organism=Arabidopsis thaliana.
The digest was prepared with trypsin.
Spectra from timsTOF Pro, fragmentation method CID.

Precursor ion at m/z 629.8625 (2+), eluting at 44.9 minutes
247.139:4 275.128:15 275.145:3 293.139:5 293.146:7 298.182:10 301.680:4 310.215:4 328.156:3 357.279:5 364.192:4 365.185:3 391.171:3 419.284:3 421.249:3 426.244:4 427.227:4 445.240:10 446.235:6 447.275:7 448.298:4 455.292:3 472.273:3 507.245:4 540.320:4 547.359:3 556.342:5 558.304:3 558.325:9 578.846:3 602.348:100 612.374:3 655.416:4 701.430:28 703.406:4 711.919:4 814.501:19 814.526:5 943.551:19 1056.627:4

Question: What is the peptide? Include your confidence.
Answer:
1. TTLELVPLVHH: 99%

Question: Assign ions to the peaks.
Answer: y5+ 602.348; y7+ 814.501; y8+ 943.551; y2-H2O+ 275.128; b4+ 445.240; b3-H2O+ 298.182; int(PLVH) 447.275; y2+ 293.139; y5++ 301.680; int(LVP) 310.215; b4-H2O+ 427.227; y9+ 1056.627; int(LELV) 455.292; b5+ 558.304; y8++ 472.273

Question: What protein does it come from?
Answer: Cytochrome P450 71B7 (CYP71B7, Q96514), residues 494 to 504; it is shared, with other genes numbering 1.